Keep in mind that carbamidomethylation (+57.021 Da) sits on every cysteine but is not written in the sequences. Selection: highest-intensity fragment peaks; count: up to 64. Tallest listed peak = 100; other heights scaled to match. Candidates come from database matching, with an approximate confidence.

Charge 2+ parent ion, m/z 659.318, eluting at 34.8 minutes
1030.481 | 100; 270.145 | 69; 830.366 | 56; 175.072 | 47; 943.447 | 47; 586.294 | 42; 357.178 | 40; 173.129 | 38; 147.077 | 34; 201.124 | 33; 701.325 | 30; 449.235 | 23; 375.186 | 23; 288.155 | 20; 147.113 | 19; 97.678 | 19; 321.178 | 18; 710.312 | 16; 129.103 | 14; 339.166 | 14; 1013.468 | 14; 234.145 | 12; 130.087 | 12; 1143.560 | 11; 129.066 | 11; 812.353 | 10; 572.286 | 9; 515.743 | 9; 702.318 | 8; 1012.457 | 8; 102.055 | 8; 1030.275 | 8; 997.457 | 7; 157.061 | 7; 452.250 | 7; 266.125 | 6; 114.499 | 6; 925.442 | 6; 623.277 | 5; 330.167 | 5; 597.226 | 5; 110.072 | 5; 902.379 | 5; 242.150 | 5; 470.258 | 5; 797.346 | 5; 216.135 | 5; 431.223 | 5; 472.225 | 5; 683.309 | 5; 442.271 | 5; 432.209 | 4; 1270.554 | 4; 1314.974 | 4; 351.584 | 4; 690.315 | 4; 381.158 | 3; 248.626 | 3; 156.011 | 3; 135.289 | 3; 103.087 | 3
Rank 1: SSLSLEDHQSSK - very high
Theoretical neutral mass: 1316.6208 Da
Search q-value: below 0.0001
From protein: Uncharacterized protein (LtaPh_3431100, A0A640KRZ0)
Location: 976-987
Neutral mass: 1316.621 Da
Order not shown by the fragments: none
Fragment annotation: 1030.481: y9; 270.145: b3-H2O; 830.366: y7; 175.072: b2; 943.447: y8; 586.294: y5; 357.178: b4-H2O; 173.129: int SL-CO; 147.077: a2; 201.124: int SL; 701.325: y6; 449.235: y4; 375.186: b4; 288.155: b3; 147.113: y1; 321.178: y3; 129.103: y1-H2O; 234.145: y2; 130.087: y1-NH3; 1143.560: y10; 812.353: y7-H2O; 572.286: y10²⁺; 515.743: y9²⁺; 102.055: imm(E); 997.457: b9; 157.061: b2-H2O; 266.125: int HQ; 925.442: y8-H2O; 330.167: int SLE; 110.072: imm(H); 470.258: b5-H2O; 216.135: y2-H2O; 431.223: y4-H2O; 472.225: y8²⁺; 683.309: y6-H2O; 432.209: y4-NH3

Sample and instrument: The study covers Leishmania tarentolae and Trypanosoma cruzi cruzi. Proteolytic enzyme: trypsin. Spectra from Q Exactive, fragmentation method HCD.